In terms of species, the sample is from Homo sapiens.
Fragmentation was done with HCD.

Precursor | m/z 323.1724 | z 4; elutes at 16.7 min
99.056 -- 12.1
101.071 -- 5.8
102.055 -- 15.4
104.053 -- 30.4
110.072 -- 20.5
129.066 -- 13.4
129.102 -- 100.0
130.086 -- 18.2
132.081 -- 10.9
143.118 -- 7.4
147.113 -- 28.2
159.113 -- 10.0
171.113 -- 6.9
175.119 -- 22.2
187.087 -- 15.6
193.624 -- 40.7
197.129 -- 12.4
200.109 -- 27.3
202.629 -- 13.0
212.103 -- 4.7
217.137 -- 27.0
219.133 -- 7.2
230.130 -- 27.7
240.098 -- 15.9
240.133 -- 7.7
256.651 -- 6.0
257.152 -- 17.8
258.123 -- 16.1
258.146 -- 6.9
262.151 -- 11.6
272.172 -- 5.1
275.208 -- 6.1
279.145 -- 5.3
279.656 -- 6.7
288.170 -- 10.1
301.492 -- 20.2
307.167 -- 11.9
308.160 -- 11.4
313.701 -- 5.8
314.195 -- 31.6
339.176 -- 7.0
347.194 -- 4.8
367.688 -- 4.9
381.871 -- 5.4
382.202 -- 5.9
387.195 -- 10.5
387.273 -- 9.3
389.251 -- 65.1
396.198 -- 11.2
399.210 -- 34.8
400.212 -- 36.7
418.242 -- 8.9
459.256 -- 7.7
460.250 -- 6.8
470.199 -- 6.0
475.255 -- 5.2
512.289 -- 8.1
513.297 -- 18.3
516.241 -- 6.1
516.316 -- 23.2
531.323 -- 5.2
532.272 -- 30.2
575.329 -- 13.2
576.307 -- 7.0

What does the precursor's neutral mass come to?
Neutral mass: 1288.660 Da; formula: (m/z − 1.00728) × 4.

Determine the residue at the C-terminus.
K (lysine).

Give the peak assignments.
147.113: y1; 275.208: y2; 202.629: y3^2; 339.176: y6^2; 367.688: y7^2; 396.198: y8^2; 460.250: y9^2; 307.167: b6^2; 129.102: y1-18; 130.086: y1-17; 193.624: y3-18^2; 387.195: y8-18^2; 240.098: b2-18; 102.055: a1; 101.071: imm. Q

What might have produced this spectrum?
EQIKGGTGDEKK (99%)

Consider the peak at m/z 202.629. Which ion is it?
The identity of the m/z 202.629 peak is y3^2: the last 3 residues (EKK), charge 2+.

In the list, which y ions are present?
y1, y2, y3, y6, y7, y8 and y9.

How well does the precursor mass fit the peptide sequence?
The m/z should be 323.1728 in theory, so the error is -1.4 ppm.

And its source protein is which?
Aminoacyl tRNA synthase complex-interacting multifunctional protein 1 (AIMP1, Q12904), residues 111 to 122.